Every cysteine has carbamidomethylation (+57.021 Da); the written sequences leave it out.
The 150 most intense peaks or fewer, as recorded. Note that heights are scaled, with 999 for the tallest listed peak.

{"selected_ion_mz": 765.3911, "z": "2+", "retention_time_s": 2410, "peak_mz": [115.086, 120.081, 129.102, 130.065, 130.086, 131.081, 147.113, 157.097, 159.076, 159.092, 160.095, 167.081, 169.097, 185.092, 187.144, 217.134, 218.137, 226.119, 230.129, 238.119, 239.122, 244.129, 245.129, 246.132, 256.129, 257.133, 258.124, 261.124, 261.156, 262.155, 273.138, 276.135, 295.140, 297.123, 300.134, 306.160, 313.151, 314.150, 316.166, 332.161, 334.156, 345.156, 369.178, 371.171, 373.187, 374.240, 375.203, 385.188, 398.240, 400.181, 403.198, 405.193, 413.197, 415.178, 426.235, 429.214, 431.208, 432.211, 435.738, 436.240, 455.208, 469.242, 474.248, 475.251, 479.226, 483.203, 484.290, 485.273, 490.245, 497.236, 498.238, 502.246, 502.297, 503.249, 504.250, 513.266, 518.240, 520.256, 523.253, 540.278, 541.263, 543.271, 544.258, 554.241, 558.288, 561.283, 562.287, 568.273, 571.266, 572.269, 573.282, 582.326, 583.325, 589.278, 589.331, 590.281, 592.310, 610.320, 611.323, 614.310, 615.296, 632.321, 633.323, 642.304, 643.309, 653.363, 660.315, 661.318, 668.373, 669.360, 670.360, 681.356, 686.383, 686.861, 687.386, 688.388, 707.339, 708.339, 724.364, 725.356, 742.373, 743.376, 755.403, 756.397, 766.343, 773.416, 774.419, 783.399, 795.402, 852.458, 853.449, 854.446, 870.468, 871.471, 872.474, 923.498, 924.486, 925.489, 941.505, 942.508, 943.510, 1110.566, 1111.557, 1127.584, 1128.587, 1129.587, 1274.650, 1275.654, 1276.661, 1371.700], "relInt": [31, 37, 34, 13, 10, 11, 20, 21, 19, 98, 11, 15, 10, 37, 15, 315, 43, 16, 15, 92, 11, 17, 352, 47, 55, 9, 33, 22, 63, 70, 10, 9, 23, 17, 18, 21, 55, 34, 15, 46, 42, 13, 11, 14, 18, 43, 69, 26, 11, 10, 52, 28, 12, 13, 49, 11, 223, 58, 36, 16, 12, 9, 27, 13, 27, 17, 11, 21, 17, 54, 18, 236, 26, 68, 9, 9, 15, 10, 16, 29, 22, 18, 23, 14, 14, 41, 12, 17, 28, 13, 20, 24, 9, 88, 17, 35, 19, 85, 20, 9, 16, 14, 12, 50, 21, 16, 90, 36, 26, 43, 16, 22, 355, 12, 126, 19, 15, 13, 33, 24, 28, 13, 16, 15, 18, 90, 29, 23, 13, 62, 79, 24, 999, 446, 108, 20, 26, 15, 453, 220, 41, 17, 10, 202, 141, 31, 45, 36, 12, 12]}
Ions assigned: imm. F 120.081, y1-H2O 129.102, y1-NH3 130.086, a2 131.081, y1 147.113, int SP-CO 157.097, b2 159.076, imm. W 159.092, imm. W+i 160.095, int SP-H2O 167.081, int AP 169.097, int SP 185.092, int PF-CO 217.134, int PF-CO+i 218.137, int WA-CO 230.129, b3-H2O 238.119, b3-H2O+i 239.122, y2-NH3 244.129, int PF 245.129, int PF+i 246.132, b3 256.129, b3+i 257.133, int WA 258.124, y2 261.156, int PSQ-H2O 295.140, int FW-CO 306.160, int PSQ 313.151, int SPF-H2O 314.150, int SPF 332.161, int FW 334.156, int PSPS 369.178, y3 374.240, a4 375.203, b4-H2O 385.188, int SPSQ 400.181, b4 403.198, int FWA 405.193, int PSQL 426.235, int PFW 431.208, int PFW+i 432.211, y8²⁺ 435.738, y8²⁺+i 436.240, y4-H2O 484.290, y4-NH3 485.273, int PSPSQ 497.236, int PSPSQ+i 498.238, int PFWA 502.246, y4 502.297, int PFWA+i 503.249, int PFWA+2i 504.250, int SPFW 518.240, int PSQLN 540.278, a5 561.283, a5+i 562.287, b5-H2O 571.266, b5-H2O+i 572.269, b5 589.278, y5 589.331, b5+i 590.281, int PSPSQL 610.320, int PSPSQL+i 611.323, a6 632.321, b6-H2O 642.304, b6-H2O+i 643.309, b6 660.315, b6+i 661.318, y6-H2O 668.373, y6-NH3 669.360, y6-NH3+i 670.360, y6 686.383, y6+i 687.386, y6+2i 688.388, y7-H2O 755.403, y7 773.416, y7+i 774.419, y8-H2O 852.458, y8-NH3 853.449, y8-NH3+i 854.446, y8 870.468, y8+i 871.471, y8+2i 872.474, y9-H2O 923.498, y9-NH3 924.486, y9-NH3+i 925.489, y9 941.505, y9+i 942.508, y9+2i 943.510, y10-NH3 1110.566, y10 1127.584, y10+i 1128.587, y10+2i 1129.587, y11 1274.650, y11+i 1275.654, y11+2i 1276.661, y12 1371.700
Call: ASPFWAPSPSQLNK (very high)
PTMs: none; Mass error: +0.1 ppm; Intensity explained: 88%; Observed mass: 1528.768 Da; Order taken from the database: A1-S2

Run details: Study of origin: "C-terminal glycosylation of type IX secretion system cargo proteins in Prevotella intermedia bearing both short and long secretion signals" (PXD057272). Sample source (organism): Prevotella intermedia ATCC 25611 = DSM 20706. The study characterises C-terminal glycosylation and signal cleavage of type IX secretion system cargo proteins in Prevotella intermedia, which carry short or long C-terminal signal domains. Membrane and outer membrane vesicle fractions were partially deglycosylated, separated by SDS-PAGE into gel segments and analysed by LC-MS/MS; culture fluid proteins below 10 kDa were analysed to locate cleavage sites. Sample details: strain: ATCC 25611; medium: brain-heart infusion and tryptic soy broth with hemin, vitamin K and cysteine; time: 24 h growth. Digested with trypsin. Instrument of acquisition: Orbitrap Fusion Lumos.